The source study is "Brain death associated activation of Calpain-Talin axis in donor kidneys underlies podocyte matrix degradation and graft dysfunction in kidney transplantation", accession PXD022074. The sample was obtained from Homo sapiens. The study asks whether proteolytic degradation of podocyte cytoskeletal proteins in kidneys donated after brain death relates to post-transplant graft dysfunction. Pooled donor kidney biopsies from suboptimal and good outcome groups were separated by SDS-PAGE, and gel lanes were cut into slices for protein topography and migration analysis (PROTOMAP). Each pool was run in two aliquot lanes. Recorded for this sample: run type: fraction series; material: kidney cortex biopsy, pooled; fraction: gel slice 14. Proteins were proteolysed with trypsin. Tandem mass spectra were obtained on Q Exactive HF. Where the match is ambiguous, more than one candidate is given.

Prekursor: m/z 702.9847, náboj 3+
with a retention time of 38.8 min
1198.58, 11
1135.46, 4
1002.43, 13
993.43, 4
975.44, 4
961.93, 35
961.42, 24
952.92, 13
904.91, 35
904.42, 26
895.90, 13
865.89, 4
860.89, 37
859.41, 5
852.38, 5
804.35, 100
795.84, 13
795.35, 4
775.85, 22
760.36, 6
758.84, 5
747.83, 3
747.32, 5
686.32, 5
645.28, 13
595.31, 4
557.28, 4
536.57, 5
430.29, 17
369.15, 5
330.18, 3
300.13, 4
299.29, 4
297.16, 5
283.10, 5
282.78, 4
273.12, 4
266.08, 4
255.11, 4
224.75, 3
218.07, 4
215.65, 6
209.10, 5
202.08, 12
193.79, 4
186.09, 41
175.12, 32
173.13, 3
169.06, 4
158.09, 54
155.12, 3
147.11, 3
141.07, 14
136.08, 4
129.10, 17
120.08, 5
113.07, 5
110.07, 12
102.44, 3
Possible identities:
#1 NANSLGGGFHC[Carbamidomethyl]WTC[Carbamidomethyl]DVRR | 0.99
Mods: carbamidomethylation on C11 and carbamidomethylation on C14 | Chemical formula: C87H131N31O27S2 | Calculated mass: 2105.9272 Da | Mass error: +2.4 ppm | Explained intensity: 79% | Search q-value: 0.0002 | Organism: Homo sapiens | Order taken from the database: N1-A2, G8-F9, H10-D15, V16-R17
Peaks accounted for:
| m/z | ion |
|---|---|
| 110.07 | H immonium |
| 120.08 | F immonium |
| 158.09 | a2+ |
| 169.06 | b2-NH3+ |
| 175.12 | y1+ |
| 186.09 | b2+ |
| 202.08 | int NS |
| 215.65 | y3++ |
| 255.11 | int ANS-H2O |
| 273.12 | int ANS |
| 283.10 | b3-NH3+ |
| 300.13 | b3+ |
| 369.15 | b4-H2O+ |
| 430.29 | y3+ |
| 557.28 | b6+ |
| 645.28 | y9++ |
| 747.32 | y11++ |
| 775.85 | y12++ |
| 795.35 | y13-H2O++ |
| 795.84 | y13-NH3++ |
| 804.35 | y13++ |
| 852.38 | y14-NH3++ |
| 860.89 | y14++ |
| 895.90 | y15-NH3++ |
| 904.42 | y15++ |
| 904.91 | y15++ isotope |
| 952.92 | y16-NH3++ |
| 961.42 | y16++ |
| 961.93 | y16++ isotope |
| 975.44 | y7-NH3+ |
| 1135.46 | y8-NH3+ |